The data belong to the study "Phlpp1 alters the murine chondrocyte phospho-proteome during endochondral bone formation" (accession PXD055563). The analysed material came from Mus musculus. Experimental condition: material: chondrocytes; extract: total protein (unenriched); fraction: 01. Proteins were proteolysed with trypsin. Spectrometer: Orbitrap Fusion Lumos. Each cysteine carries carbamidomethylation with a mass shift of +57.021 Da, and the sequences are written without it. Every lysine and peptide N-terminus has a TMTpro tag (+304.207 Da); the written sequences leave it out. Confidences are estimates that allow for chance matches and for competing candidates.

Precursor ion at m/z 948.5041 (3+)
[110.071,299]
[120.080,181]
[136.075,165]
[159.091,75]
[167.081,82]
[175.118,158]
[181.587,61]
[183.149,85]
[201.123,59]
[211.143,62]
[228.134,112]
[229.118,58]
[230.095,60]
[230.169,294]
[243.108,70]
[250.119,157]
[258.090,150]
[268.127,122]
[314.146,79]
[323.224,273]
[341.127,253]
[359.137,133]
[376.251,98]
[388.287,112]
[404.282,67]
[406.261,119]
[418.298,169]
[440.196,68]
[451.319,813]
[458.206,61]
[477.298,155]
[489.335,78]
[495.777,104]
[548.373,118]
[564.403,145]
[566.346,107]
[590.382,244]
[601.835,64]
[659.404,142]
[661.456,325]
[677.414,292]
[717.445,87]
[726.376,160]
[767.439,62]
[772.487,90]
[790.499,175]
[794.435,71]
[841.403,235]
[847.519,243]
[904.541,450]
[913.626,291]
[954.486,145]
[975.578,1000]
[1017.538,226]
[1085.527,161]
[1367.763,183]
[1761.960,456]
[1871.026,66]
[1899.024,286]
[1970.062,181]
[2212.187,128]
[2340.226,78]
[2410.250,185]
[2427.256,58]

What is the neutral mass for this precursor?
Result 2842.490 Da; calc: (m/z − 1.00728) × 3.

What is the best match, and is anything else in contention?
TALSIGGAPCTVLNVMLDCDK
P(correct): 99%
Runners-up: none found

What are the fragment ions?
y1 (451.319) | y2 (566.346) | y3 (726.376) | y4 (841.403) | y5 (954.486) | y6 (1085.527) | b1 (406.261) | b2 (477.298) | b3 (590.382) | b4 (677.414) | b5 (790.499) | b6 (847.519) | b7 (904.541) | b8 (975.578) | b4-H2O (659.404) | b5-H2O (772.487) | int. LS (201.123) | int. LN (228.134) | int. LD (229.118) | int. PC-CO (230.095) | int. PC (258.090) | int. PCT-H2O (341.127) | int. PCT (359.137) | int. PCTV (458.206)